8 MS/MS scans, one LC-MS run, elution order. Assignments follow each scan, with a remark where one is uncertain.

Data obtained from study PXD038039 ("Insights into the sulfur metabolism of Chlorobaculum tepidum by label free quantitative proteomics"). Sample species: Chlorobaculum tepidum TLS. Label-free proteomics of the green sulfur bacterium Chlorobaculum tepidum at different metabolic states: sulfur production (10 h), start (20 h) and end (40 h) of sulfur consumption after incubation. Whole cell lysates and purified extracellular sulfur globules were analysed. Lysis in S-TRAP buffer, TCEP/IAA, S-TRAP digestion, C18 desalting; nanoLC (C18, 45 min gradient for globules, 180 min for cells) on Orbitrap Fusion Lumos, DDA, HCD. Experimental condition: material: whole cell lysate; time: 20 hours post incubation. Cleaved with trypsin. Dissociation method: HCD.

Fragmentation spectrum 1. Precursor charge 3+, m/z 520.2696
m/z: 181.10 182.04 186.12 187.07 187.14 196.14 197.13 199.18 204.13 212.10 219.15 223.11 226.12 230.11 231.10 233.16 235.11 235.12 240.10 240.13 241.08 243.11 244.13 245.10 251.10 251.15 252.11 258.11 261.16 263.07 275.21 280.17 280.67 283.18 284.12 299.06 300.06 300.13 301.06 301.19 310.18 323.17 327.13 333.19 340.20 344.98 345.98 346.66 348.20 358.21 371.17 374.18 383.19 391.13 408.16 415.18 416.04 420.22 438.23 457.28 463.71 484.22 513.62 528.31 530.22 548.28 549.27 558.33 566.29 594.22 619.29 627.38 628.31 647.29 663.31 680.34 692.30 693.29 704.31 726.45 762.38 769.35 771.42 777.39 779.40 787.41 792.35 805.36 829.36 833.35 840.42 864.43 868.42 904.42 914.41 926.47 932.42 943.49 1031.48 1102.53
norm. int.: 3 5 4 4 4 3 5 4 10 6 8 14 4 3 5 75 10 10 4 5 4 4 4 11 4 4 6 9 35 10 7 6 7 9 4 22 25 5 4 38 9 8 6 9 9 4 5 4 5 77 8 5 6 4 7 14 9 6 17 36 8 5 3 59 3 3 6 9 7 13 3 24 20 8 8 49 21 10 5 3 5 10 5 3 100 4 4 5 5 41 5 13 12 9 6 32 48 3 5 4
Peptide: (pyro)-EKPM(ox)YGEVVAVGPGK (0.70)
Precursor neutral mass: 1557.787 Da
Peak annotations: {"204.13": "y2", "301.19": "y3", "358.21": "y4", "457.28": "y5", "528.31": "y6", "627.38": "y7", "726.45": "y8", "240.13": "b2", "484.22": "b4", "647.29": "b5", "704.31": "b6", "833.35": "b7", "932.42": "b8", "1031.48": "b9", "1102.53": "b10", "186.12": "y2-H2O", "283.18": "y3-H2O", "340.20": "y4-H2O", "223.11": "b2-NH3", "420.22": "b4-CH4SO", "769.35": "b7-CH4SO", "868.42": "b8-CH4SO", "914.41": "b8-H2O", "619.29": "a5", "805.36": "a7", "904.42": "a8", "212.10": "internal GPG", "408.16": "internal PM(ox)Y", "594.22": "internal PM(ox)YGE", "693.29": "internal PM(ox)YGEV"}

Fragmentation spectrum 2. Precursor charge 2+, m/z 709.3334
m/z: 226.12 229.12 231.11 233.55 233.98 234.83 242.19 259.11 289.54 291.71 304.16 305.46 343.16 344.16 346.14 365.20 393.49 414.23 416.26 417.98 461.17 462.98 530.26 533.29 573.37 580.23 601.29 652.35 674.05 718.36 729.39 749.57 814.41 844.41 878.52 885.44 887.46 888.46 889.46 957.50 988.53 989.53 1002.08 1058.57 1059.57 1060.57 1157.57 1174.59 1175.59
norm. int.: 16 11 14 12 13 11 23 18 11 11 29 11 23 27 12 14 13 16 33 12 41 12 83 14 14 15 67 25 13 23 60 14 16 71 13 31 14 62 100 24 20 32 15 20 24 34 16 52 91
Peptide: (pyro)-EFSDIDKAPEER (0.70)
Precursor neutral mass: 1416.652 Da
Peak annotations: {"304.16": "y2", "530.26": "y4", "601.29": "y5", "729.39": "y6", "365.20": "y6^2", "844.41": "y7", "957.50": "y8", "259.11": "b2", "346.14": "b3", "461.17": "b4", "231.11": "a2"}

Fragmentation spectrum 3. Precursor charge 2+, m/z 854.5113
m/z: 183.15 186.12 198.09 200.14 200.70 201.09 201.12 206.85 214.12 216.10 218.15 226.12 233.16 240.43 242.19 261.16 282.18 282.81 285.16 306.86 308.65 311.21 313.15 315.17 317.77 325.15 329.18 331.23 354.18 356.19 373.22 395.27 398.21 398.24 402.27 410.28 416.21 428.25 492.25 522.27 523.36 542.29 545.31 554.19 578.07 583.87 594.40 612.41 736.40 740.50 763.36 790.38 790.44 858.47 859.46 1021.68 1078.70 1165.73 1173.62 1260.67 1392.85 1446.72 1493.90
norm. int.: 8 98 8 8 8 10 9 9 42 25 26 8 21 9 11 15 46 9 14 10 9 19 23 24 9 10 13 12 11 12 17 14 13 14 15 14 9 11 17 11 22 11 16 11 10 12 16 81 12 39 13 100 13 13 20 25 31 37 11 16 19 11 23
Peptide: NVTGGLSGPAIKPIALAK with an M+1 precursor (0.99)
Precursor neutral mass: 1707.008 Da (M+1 peak)
Peak annotations: {"218.15": "y2", "331.23": "y3", "402.27": "y4", "612.41": "y6", "740.50": "y7", "1021.68": "y10", "1078.70": "y11", "1165.73": "y12", "1392.85": "y15", "1493.90": "y16", "214.12": "b2", "315.17": "b3", "542.29": "b6", "200.14": "y2-H2O", "201.12": "y2-NH3", "354.18": "b4-H2O", "186.12": "a2", "198.09": "internal TGG-H2O", "216.10": "internal TGG", "226.12": "internal GPA", "242.19": "internal IK", "282.18": "internal PAI", "313.15": "internal SGPA", "329.18": "internal TGGL", "395.27": "internal PIAL", "410.28": "internal PAIK"}

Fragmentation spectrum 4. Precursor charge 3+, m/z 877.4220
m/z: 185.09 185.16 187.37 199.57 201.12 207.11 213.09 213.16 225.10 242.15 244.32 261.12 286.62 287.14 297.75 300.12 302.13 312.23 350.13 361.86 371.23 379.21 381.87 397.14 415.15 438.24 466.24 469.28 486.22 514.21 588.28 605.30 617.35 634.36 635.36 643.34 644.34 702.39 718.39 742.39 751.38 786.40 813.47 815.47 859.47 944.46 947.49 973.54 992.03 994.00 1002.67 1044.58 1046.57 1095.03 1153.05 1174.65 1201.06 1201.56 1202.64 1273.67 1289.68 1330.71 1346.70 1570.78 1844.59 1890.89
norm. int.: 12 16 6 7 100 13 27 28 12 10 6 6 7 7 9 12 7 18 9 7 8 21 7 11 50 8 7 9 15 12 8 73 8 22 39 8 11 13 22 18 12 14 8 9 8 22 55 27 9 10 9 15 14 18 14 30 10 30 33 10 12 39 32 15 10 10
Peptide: DIPDSDVWMSHGDKVTQLPEGFR with an M+1 precursor (0.90)
Precursor neutral mass: 2629.244 Da (M+1 peak)
Peak annotations: {"379.21": "y3", "605.30": "y5", "718.39": "y6", "947.49": "y8", "1046.57": "y9", "1174.65": "y10", "1289.68": "y11", "1346.70": "y12", "742.39": "y13^2", "1570.78": "y14", "944.46": "y16^2", "994.00": "y17^2", "1095.03": "y19^2", "1201.06": "y21^2", "588.28": "y5-NH3", "201.12": "a2", "300.12": "internal PDS", "302.13": "internal SDV", "415.15": "internal PDSD", "514.21": "internal PDSDV", "1201.56": "y21^2 13C"}

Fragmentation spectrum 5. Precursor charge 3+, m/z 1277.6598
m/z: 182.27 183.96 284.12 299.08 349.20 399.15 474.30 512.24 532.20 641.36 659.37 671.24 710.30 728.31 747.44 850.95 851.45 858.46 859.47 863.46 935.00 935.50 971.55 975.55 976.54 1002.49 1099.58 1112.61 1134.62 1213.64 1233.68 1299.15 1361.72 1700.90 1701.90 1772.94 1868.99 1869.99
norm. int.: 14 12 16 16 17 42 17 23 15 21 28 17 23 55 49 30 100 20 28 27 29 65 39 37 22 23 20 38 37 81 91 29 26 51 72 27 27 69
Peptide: KGSVTSVQAIYVPADDLTDPAPATAFTHLDATTVLSR with an M+2 precursor (0.90)
Precursor neutral mass: 3829.958 Da (M+2 peak)
Peak annotations: {"474.30": "y4", "747.44": "y7", "975.55": "y9", "1112.61": "y10", "1700.90": "y16", "850.95": "y16^2", "1868.99": "y18", "935.00": "y18^2", "1099.58": "y21^2", "659.37": "b7", "858.46": "b9", "971.55": "b10", "1134.62": "b11", "1233.68": "b12", "641.36": "b7-H2O", "284.12": "internal PAD", "399.15": "internal PADD", "512.24": "internal PADDL", "851.45": "y16^2 13C", "859.47": "b9 13C", "935.50": "y18^2 13C", "1701.90": "y16 13C", "1869.99": "y18 13C"}

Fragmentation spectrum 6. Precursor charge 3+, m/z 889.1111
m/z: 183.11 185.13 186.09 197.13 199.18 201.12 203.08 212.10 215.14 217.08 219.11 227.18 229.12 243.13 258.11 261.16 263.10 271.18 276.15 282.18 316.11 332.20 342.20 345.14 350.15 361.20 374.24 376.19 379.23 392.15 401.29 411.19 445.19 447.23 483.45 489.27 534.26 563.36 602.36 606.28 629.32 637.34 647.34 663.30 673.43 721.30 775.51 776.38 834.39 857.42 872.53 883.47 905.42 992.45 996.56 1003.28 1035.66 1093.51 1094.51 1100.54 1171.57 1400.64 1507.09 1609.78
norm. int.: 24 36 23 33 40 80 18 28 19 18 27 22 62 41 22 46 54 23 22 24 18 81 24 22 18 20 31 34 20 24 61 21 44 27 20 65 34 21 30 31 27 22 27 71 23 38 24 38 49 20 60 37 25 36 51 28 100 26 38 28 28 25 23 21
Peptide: AMVKNPELLIFDEATSALDNESEK with an M+1 precursor (0.90)
Precursor neutral mass: 2664.311 Da (M+1 peak)
Peak annotations: {"276.15": "y2", "606.28": "y5", "721.30": "y6", "834.39": "y7", "905.42": "y8", "992.45": "y9", "1093.51": "y10", "203.08": "b2", "883.47": "b8", "996.56": "b9", "1094.51": "y10 13C"}

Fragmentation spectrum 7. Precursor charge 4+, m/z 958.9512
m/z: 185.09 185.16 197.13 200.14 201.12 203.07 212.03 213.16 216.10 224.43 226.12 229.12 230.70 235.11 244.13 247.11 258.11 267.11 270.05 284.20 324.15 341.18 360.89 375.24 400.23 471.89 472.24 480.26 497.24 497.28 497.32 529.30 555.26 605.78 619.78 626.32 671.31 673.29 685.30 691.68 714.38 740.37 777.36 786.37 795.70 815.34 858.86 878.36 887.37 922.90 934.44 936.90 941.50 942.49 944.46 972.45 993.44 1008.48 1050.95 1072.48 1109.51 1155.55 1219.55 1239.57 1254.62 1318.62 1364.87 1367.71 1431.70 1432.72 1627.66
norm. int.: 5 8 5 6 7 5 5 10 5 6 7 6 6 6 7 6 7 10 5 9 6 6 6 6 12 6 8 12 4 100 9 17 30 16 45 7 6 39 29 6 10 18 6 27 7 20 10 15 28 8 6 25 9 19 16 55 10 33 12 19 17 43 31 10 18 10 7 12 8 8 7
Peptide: TREGNDLWHEMMESGVIDKTALVFGQM(ox)NEPPGAR with an M+1 precursor (0.99)
Precursor neutral mass: 3831.776 Da (M+1 peak)
Peak annotations: {"400.23": "y4", "497.28": "y5", "626.32": "y6", "740.37": "y7", "1072.48": "y10", "1219.55": "y11", "1318.62": "y12", "1431.70": "y13", "673.29": "b6", "786.37": "b7", "972.45": "b8", "1109.51": "b9", "555.26": "b9^2", "619.78": "b10^2", "685.30": "b11^2", "815.34": "b13^2", "858.86": "b14^2", "887.37": "b15^2", "936.90": "b16^2", "993.44": "b17^2", "1050.95": "b18^2", "480.26": "y5-NH3", "1008.48": "y10-CH4SO", "1155.55": "y11-CH4SO", "1254.62": "y12-CH4SO", "1367.71": "y13-CH4SO", "878.36": "b15-H2O^2", "944.46": "a8", "185.16": "internal VI-CO", "201.12": "internal DL-CO", "213.16": "internal VI", "226.12": "internal PGA", "229.12": "internal DL", "244.13": "internal DK", "267.11": "internal HE", "284.20": "internal ALV", "324.15": "internal WH"}

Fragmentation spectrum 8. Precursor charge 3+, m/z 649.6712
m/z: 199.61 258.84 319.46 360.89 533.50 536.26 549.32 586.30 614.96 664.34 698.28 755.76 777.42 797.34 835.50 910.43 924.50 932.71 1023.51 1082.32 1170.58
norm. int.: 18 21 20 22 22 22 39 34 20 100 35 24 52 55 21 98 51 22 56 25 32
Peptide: (pyro)-EEEGRDVLLFIDNIFR (0.30)
Precursor neutral mass: 1945.992 Da
Peak annotations: {"549.32": "y4", "664.34": "y5", "777.42": "y6", "924.50": "y7", "698.28": "b6", "797.34": "b7", "910.43": "b8", "1023.51": "b9", "1170.58": "b10"}